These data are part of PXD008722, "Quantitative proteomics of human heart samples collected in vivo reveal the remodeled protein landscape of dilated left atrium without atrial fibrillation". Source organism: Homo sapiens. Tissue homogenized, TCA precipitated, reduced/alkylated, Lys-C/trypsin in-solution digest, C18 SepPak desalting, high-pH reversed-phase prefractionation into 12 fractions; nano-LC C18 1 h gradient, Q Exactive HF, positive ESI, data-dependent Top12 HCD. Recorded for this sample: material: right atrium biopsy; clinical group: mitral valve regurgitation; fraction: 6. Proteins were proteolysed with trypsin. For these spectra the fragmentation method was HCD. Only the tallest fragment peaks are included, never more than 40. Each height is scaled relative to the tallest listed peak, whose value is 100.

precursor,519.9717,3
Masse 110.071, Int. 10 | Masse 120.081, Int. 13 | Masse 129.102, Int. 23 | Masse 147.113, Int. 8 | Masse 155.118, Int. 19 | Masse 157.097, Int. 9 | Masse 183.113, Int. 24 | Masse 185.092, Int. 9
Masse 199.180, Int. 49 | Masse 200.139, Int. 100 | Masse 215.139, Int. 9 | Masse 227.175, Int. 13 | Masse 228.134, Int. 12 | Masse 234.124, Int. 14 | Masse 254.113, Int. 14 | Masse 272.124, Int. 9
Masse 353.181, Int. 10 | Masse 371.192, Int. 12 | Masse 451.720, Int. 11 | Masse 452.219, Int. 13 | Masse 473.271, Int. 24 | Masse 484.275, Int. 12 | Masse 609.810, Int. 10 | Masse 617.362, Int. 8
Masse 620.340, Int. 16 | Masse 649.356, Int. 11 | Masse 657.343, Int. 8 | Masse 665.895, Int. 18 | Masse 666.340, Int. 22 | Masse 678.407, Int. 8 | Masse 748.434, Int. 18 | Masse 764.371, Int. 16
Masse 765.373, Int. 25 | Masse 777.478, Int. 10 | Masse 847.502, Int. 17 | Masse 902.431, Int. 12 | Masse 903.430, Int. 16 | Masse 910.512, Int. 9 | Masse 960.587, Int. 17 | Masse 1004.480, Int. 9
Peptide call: NLPSSVLVKFPTQK
Posterior probability: 99%
PTMs: none
Precursor error: +0.4 ppm
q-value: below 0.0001
Protein: Nascent polypeptide-associated complex subunit alpha, muscle-specific form (NACA, E9PAV3)
Location: 517-530
Species: Homo sapiens
Assignments: 147.113 y1 +K | 473.271 y4 +PTQ | 620.340 y5 +F | 748.434 y6 +K | 847.502 y7 +V | 960.587 y8 +L | 617.362 y11^2 +SSV | 665.895 y12^2 +P | 228.134 b2 +NL | 129.102 y1-H2O | 200.139 a2 | 254.113 int PSS-H2O | 272.124 int PSS | 371.192 int PSSV | 484.275 int PSSVL | 120.081 immonium F